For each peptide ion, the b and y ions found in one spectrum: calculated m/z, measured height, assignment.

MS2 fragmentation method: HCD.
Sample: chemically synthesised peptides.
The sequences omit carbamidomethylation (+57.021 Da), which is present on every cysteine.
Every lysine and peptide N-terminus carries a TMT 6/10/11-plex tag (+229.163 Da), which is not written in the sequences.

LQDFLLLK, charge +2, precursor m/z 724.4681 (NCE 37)
343.254;49 (b1)
376.276;89 (y1)
471.313;25 (b2)
489.360;47 (y2)
586.340;100 (b3)
602.444;40 (y3)
715.528;22 (y4)
733.408;39 (b4)
846.492;49 (b5)
862.596;38 (y5)
959.576;41 (b6)
977.623;17 (y6)
1072.660;23 (b7)
1105.682;17 (y7)

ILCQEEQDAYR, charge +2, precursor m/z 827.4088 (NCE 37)
175.119;50 (y1)
338.182;8 (y2)
343.254;64 (b1)
409.219;100 (y3)
456.338;35 (b2)
524.246;7 (y4)
616.369;22 (b3)
652.305;18 (y5)
744.428;18 (b4)
781.348;15 (y6)
873.470;22 (b5)
910.390;7 (y7)
1002.513;16 (b6)
1038.449;8 (y8)
1130.571;4 (b7)
1198.479;17 (y9)
1245.598;22 (b8)
1311.563;27 (y10)
1316.635;5 (b9)

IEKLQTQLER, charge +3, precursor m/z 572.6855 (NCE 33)
175.119;100 (y1)
343.254;12 (b1)
415.281;19 (b3++)
471.823;19 (b4++)
472.297;12 (b2)
535.852;44 (b5++)
586.376;25 (b6++)
622.880;19 (y8++)
646.352;12 (y5)
650.405;75 (b7++)
687.401;38 (y9++)
706.948;44 (b8++)
771.469;94 (b9++)
774.410;6 (y6)

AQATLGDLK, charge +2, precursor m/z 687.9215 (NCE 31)
301.207;35 (b1)
376.276;38 (y1)
429.266;33 (b2)
489.360;100 (y2)
500.303;25 (b3)
601.351;27 (b4)
604.387;7 (y3)
661.408;30 (y4)
714.435;21 (b5)
771.456;8 (b6)
774.492;20 (y5)
875.540;22 (y6)
886.483;82 (b7)
946.577;24 (y7)
999.567;12 (b8)
1074.636;18 (y8)

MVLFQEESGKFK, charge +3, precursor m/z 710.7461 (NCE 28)
361.211;42 (b1)
376.276;33 (y1)
460.279;45 (b2)
469.315;27 (y4++)
512.831;100 (y5++)
523.344;27 (y2)
573.363;61 (b3)
577.353;71 (y6++)
641.874;31 (y7++)
705.903;46 (y8++)
720.432;33 (b4)
779.438;63 (y9++)
804.447;38 (b10++)
835.980;76 (y10++)
877.981;19 (b11++)
885.514;62 (y11++)
977.533;31 (b6)
1024.656;13 (y5)

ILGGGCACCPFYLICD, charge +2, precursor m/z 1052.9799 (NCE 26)
294.075;100 (y2)
343.254;9 (b1)
407.159;32 (y3)
456.338;12 (b2)
513.360;3 (b3)
520.244;10 (y4)
683.307;8 (y5)
858.471;18 (b7)
927.428;6 (y7)
1018.501;36 (b8)
1178.532;79 (b9)
1422.653;17 (b11)
1585.716;9 (b12)
1698.800;11 (b13)
1811.884;6 (b14)

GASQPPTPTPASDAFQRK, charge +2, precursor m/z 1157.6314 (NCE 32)
358.229;8 (b2)
376.276;9 (y1)
445.261;14 (b3)
573.319;100 (b4)
624.849;3 (y9++)
670.372;8 (b5)
822.949;4 (y13++)
868.473;17 (b7)
871.475;86 (y14++)
878.541;42 (y5)
969.997;5 (b17++)
979.021;16 (y16++)
1066.573;7 (b9)
1080.600;5 (y7)
1248.690;11 (y9)
1436.722;17 (b13)
1446.790;23 (y11)
1644.891;10 (y13)
1741.943;42 (y14)

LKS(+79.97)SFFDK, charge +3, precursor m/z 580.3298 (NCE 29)
343.254;22 (b1)
350.760;44 (b2++)
376.276;100 (y1)
434.259;40 (b3++)
477.775;30 (b4++)
491.303;41 (y2)
551.309;69 (b5++)
624.843;33 (b6++)
638.371;68 (y3)
682.357;74 (b7++)
698.868;20 (y7++)
785.440;27 (y4)
872.472;80 (y5)

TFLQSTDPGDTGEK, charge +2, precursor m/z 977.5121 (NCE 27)
331.218;7 (b1)
376.276;14 (y1)
466.748;1 (y7++)
478.286;8 (b2)
505.318;1 (y2)
562.340;3 (y3)
591.370;11 (b3)
663.387;29 (y4)
719.429;11 (b4)
778.414;2 (y5)
806.461;6 (b5)
835.436;2 (y6)
907.509;4 (b6)
932.489;100 (y7)
1022.536;80 (b7)
1047.516;4 (y8)
1148.563;3 (y9)
1235.595;5 (y10)
1291.637;10 (b10)
1363.654;2 (y11)

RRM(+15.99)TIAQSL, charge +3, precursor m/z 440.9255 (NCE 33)
132.102;77 (y1)
219.134;65 (y2)
271.690;2 (b2++)
345.208;2 (b3++)
386.271;1 (b1)
395.731;4 (b4++)
452.273;8 (b5++)
487.792;49 (b6++)
531.314;2 (y5)
551.821;100 (b7++)
595.337;31 (b8++)

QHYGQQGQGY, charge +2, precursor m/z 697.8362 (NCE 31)
182.081;15 (y1)
239.103;9 (y2)
358.229;31 (b1)
367.161;7 (y3)
422.219;51 (b5++)
424.183;4 (y4)
486.248;77 (b6++)
495.288;86 (b2)
514.759;100 (b7++)
552.241;10 (y5)
578.788;77 (b8++)
607.299;42 (b9++)
658.351;61 (b3)
715.372;46 (b4)
737.321;3 (y7)
843.431;84 (b5)
900.385;4 (y8)
971.490;45 (b6)
1028.511;31 (b7)
1037.443;3 (y9)
1156.570;5 (b8)